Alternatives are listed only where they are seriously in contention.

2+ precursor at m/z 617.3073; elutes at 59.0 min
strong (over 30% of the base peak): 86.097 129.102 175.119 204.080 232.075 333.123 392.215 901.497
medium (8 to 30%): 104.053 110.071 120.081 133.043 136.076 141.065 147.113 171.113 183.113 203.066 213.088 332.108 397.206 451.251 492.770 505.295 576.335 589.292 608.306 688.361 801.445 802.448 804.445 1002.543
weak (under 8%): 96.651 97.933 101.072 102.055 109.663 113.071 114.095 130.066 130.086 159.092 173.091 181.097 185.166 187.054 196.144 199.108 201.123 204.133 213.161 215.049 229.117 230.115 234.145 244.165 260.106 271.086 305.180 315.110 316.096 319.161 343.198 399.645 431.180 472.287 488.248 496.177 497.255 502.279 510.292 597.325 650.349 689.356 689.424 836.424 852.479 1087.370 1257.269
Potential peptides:
* C[+57.0215]ATPDIAISASK [fairly high, 90%]
Modifications: carbamidomethylation on C1
Elemental formula: C51H88N14O19S
Mass error: -5.7 ppm
Intensity explained: 64%
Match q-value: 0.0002
Source protein: RRM domain-containing protein (NEMVEDRAFT_v1g216000, A7SQW0)
Position in protein: 416-427
Labelled peaks: immonium L/I (86.097); y_1-H2O (129.102); y_1-NH3 (130.086); a_1 (133.043); y_1 (147.113); TP-CO internal (171.113); AT internal (173.091); TP-H2O internal (181.097); IS-H2O internal (183.113); TP internal (199.108); IS internal (201.123); a_2 (204.080); PD internal (213.088); DI internal (229.117); b_2 (232.075); y_2 (234.145); y_3 (305.180); b_3-H2O (315.110); b_3 (333.123); AISA internal (343.198); y_4 (392.215); PDIA internal (397.206); y_9²⁺ (451.251); y_10-H2O²⁺ (492.770); y_5 (505.295); PDIAI internal (510.292); y_6 (576.335); PDIAIS internal (597.325); p-H2O²⁺ (608.306); y_7 (689.424); y_8 (804.445); y_9 (901.497); y_10 (1002.543)

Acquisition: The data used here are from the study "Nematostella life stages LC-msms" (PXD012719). Biological source: Nematostella vectensis. Protein cleavage by trypsin. MS instrument: Q Exactive | fragmentation: HCD.